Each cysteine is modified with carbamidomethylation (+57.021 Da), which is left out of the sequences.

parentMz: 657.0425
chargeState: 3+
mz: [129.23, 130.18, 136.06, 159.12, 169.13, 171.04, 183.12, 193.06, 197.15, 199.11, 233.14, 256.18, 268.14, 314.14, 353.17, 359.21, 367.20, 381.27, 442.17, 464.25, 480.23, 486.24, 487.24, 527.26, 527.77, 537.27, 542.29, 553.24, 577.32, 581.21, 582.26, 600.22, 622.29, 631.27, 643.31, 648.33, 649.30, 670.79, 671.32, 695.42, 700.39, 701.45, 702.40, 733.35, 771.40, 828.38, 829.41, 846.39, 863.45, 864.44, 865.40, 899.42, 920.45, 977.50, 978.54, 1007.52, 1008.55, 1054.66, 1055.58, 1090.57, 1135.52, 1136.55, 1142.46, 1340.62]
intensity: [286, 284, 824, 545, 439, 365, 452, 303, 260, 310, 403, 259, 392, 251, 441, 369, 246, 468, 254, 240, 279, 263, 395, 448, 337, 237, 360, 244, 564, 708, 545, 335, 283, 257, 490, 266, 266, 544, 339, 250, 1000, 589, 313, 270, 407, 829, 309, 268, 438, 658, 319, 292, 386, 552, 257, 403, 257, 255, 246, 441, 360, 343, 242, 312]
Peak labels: {"136.06": "Imm-Y", "159.12": "b2", "256.18": "b3", "359.21": "y3", "487.24": "y4", "537.27": "a6", "622.29": "b7", "643.31": "y6", "700.39": "y7", "701.45": "y7 13C", "733.35": "b17-18^2+ or b17-17^2+", "846.39": "y8-17", "863.45": "y8", "920.45": "y9", "1007.52": "y10", "1008.55": "y10 13C", "1135.52": "y12"}
Interpretation: SAPVPIGIVGASGYGGVQLVK - very high
Chemical formula: C90H149N23O26 | Mass error: +0.6 ppm | Cleavages seen: 11 of 20 | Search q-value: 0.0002 | Protein match: N-acetyl-gamma-glutamyl-phosphate reductase (argC, Q110V5) | Neutral mass: 1968.106 Da | Order not shown by the fragments: S1-A2, V4-G7, I8-V9, G10-A11, G16-V17, L19-K21

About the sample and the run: Material from Trichodesmium erythraeum IMS101 was analysed. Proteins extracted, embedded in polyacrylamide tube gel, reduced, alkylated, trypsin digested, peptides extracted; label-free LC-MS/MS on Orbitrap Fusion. The sample: strain: IMS101. Enzymatic digestion was performed using trypsin. What were the spectra measured on? Orbitrap Fusion. Fragment masses are of low resolution, good to about 0.5 m/z.